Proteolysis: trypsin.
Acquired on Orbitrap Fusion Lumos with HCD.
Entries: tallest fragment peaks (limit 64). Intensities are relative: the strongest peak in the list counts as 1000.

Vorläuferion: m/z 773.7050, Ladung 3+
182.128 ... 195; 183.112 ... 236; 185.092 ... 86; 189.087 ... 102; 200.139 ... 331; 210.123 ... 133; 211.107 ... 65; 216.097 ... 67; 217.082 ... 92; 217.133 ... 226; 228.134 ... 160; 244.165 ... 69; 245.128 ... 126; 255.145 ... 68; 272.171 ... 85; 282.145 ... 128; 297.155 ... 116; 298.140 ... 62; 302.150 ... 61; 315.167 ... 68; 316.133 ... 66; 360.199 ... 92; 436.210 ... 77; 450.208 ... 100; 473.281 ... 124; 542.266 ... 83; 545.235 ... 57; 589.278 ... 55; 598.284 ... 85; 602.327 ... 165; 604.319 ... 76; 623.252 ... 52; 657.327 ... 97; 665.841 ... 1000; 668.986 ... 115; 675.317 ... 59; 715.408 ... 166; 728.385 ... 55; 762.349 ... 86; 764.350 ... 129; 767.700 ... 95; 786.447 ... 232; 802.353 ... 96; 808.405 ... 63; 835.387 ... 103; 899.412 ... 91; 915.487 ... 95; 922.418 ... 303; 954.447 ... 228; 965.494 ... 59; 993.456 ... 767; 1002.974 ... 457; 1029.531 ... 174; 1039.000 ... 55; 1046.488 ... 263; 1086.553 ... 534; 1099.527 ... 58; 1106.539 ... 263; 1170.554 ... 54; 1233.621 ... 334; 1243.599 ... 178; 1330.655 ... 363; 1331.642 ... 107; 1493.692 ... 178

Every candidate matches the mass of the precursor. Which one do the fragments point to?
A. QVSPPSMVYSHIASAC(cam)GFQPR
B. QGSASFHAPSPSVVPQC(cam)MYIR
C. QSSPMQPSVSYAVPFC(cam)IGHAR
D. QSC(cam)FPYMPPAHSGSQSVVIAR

QVSPPSMVYSHIASAC(cam)GFQPR (A).

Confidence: confident
Fragment assignments:
272.171  y2+
604.319  y5+
764.350  y6+
835.387  y7+
922.418  y8+
993.456  y9+
1106.539  y10+
1243.599  y11+
1493.692  y13+
954.447  y17++
1002.974  y18++
668.986  y18+++
1046.488  y19++
228.134  b2+
315.167  b3+
255.145  y2-NH3+
210.123  b2-H2O+
211.107  b2-NH3+
297.155  b3-H2O+
298.140  b3-NH3+
808.405  b8-H2O+
598.284  b11-H2O++
200.139  a2+
767.700  p-H2O+++
185.092  SP internal
282.145  SPP internal
316.133  PSM internal
675.317  PPSMVY internal